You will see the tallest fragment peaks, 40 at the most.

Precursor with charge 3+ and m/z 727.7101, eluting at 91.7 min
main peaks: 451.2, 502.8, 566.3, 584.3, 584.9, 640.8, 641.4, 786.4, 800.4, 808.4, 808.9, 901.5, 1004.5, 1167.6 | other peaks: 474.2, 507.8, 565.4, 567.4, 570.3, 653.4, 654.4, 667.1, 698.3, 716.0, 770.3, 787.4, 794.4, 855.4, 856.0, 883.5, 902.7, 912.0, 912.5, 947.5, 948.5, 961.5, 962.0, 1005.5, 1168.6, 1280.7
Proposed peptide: [TMTpro]-NAYFFGYIDGYDK[TMTpro]
Confidence: 99%
Mods: a TMTpro tag on the N-terminus and a TMTpro tag on K13 | Chemical formula: C92[13C]14H147N17[15N]4O28 | Mass error: +0.4 ppm | Explained intensity: 75% | Bond coverage: 9 of 12 | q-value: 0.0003 | Protein match: Oligopeptide ABC transporter, periplasmic oligopeptide-binding protein OppA (KY5_5224, A0A291QF59) | Protein positions: 134-146 | Organism: Streptomyces formicae | Order taken from the database: N1-Y3, G10-Y11
Fragment matches: 451.2 = y1; 566.3 = y2; 786.4 = y4; 901.5 = y5; 507.8 = y6(2+); 653.4 = b3; 800.4 = b4; 947.5 = b5; 474.2 = b5(2+); 1004.5 = b6; 502.8 = b6(2+); 1167.6 = b7; 584.3 = b7(2+); 1280.7 = b8; 640.8 = b8(2+); 698.3 = b9(2+); 808.4 = b11(2+); 883.5 = y5-H2O; 567.4 = y2 13C; 654.4 = b3 13C; 787.4 = y4 13C; 948.5 = b5 13C; 1005.5 = b6 13C; 1168.6 = b7 13C

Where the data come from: The analysed material came from Streptomyces formicae. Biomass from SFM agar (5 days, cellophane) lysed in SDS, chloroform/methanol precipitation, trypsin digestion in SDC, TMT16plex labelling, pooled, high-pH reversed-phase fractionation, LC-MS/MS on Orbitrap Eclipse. Experimental condition: material: whole-cell biomass; medium: SFM agar; time: 5 days growth. Peptides were generated by digestion with trypsin. MS/MS on Orbitrap Eclipse, fragmentation by CID. Fragments were measured at unit resolution, so match them within 0.5 m/z.